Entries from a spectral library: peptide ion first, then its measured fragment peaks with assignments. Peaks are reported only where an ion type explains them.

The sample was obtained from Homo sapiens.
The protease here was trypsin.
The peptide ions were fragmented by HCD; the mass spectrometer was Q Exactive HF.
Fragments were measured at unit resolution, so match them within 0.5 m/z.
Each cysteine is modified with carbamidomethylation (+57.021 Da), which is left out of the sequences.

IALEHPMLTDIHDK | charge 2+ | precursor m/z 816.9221
147.10/42.9 (y1+)
157.07/60.1 (a2+)
185.10/53.7 (b2+)
262.24/54.2 (y2+)
298.27/31.8 (b3+)
399.28/100.0 (y3+)
427.22/32.4 (b4+)
512.32/37.6 (y4+)
536.34/52.5 (a5+)
564.26/54.9 (b5+)
643.35/39.0 (b6-H2O+)
728.37/37.7 (y6+)
841.37/67.8 (y7+)
905.45/24.1 (b8+)
954.47/28.4 (y8-H2O+)
1069.51/92.4 (y9+)
1121.60/39.7 (b10+)
Confidence: 99%

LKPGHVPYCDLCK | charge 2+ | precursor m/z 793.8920
129.14/57.7 (y1-H2O+)
136.04/10.8 (imm(Y))
147.16/8.5 (y1+)
289.13/15.2 (y2-H2O+)
307.16/24.6 (y2+)
322.24/14.4 (b3-NH3+)
420.12/20.6 (y3+)
535.21/8.1 (y4+)
632.35/7.0 (b6+)
673.18/7.1 (y11++)
695.33/17.2 (y5+)
729.43/28.9 (b7+)
730.34/17.1 (b7+ isotope)
858.45/7.6 (y6+)
937.45/7.1 (y7-H2O+)
955.37/100.0 (y7+)
956.38/19.7 (y7+ isotope)
1054.55/15.6 (y8+)
1345.64/7.0 (y11+)
Confidence: 99%

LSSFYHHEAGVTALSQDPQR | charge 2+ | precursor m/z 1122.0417
175.13/14.9 (y1+)
270.20/5.0 (b3-H2O+)
286.12/3.3 (y2-NH3+)
382.23/4.1 (y3-H2O+)
383.18/13.5 (y3-NH3+)
400.16/100.0 (y3+)
401.22/17.4 (y3+ isotope)
407.23/4.0 (a4+)
498.28/3.2 (y4-NH3+)
515.26/2.7 (y4+)
707.39/10.4 (a6+)
717.31/3.5 (b6-H2O+)
730.42/3.5 (y6+)
735.31/12.1 (b6+)
736.42/4.1 (b6+ isotope)
755.01/3.7 (y14++)
823.59/2.6 (y15++)
843.34/2.8 (y7+)
844.36/9.2 (a7+)
872.52/6.8 (b7+)
873.51/2.8 (b7+ isotope)
914.41/3.8 (y8+)
1001.55/5.7 (b8+)
1002.36/3.3 (b8+ isotope)
1015.59/8.5 (y9+)
1016.50/4.0 (y9+ isotope)
1114.59/3.9 (y10+)
1129.57/3.4 (b10+)
1171.58/9.5 (y11+)
1172.66/5.4 (y11+ isotope)
1228.66/2.9 (b11+)
1242.65/17.7 (y12+)
1243.69/11.5 (y12+ isotope)
1353.65/3.2 (y13-H2O+)
1354.68/3.2 (y13-NH3+)
1371.73/17.2 (y13+)
1372.74/10.5 (y13+ isotope)
1508.80/5.6 (y14+)
1509.78/3.5 (y14+ isotope)
Confidence: 99%

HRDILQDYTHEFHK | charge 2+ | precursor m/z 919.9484
129.14/26.8 (y1-H2O+)
147.08/34.4 (y1+)
277.13/21.0 (b2-NH3+)
284.17/73.0 (y2+)
431.10/31.9 (y3+)
481.14/24.1 (y7++)
635.37/22.6 (b5+)
640.40/35.0 (b10++)
704.82/54.8 (b11++)
763.41/26.8 (b6+)
878.40/100.0 (b7+)
1041.58/33.2 (b8+)
1124.59/39.8 (b9-H2O+)
1142.53/36.1 (b9+)
1279.49/32.7 (b10+)
1380.68/31.9 (a11+)
1408.60/17.8 (b11+)
Confidence: 99%

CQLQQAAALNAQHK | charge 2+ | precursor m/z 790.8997
129.15/10.7 (y1-H2O+)
133.05/26.1 (a1+)
261.09/13.6 (a2+)
266.19/17.0 (y2-H2O+)
271.15/16.6 (b2-H2O+)
271.99/28.9 (b2-NH3+)
284.19/34.5 (y2+)
289.04/100.0 (b2+)
385.21/15.2 (b3-NH3+)
394.17/11.8 (y3-H2O+)
402.19/31.8 (b3+)
483.25/23.3 (y4+)
530.20/9.8 (b4+)
580.33/11.6 (y5-NH3+)
597.26/23.8 (y5+)
710.33/19.6 (y6+)
781.44/25.6 (y7+)
852.56/23.9 (y8+)
923.50/38.9 (y9+)
1034.58/20.4 (y10-NH3+)
1051.61/11.3 (y10+)
1275.68/8.9 (y12-NH3+)
1292.76/20.3 (y12+)
Confidence: 99%